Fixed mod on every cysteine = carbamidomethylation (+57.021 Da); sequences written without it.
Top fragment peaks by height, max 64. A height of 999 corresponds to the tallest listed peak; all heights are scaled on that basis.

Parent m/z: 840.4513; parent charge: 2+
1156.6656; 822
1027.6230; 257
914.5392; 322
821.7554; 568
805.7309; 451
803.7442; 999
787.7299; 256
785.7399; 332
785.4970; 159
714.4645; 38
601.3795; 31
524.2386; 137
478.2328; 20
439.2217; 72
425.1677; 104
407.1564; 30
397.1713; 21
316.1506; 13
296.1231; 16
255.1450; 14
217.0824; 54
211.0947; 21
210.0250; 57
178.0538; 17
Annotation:
m/z 296.1231: b3
m/z 316.1506: int. SEV
m/z 397.1713: a4
m/z 407.1564: b4-H2O
m/z 425.1677: b4
m/z 524.2386: b5
m/z 601.3795: y5
m/z 714.4645: y6
m/z 785.4970: y7
m/z 914.5392: y8
m/z 1027.6230: y9
m/z 1156.6656: y10
Match: [-17.0265]-QPSEVELEALRVQAK (prob. 0.99)
PTMs: cyclisation to pyroglutamate on the N-terminus
Molecular formula: C73H122N20O25
Protein match: NAD(P)H dehydrogenase (quinone) (CHLRE_10g456000v5, A8I0H0)
Neutral mass: 1678.888 Da
Stretches of unproven order: Q1-S3, R11-K15

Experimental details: Sample origin: Chlamydomonas reinhardtii. Lipid droplets were isolated from nitrogen-starved Chlamydomonas reinhardtii wild type and two abhd1 insertional knockout mutants. Label-free proteomics compares the LD protein composition between the mutants and wild type, with three replicates each. The sample: material: isolated lipid droplets; treatment: nitrogen starvation; genotype: abhd1-2 knockout. The protein sample was treated with trypsin for digestion. The experiment used Q Exactive HF as its mass spectrometer.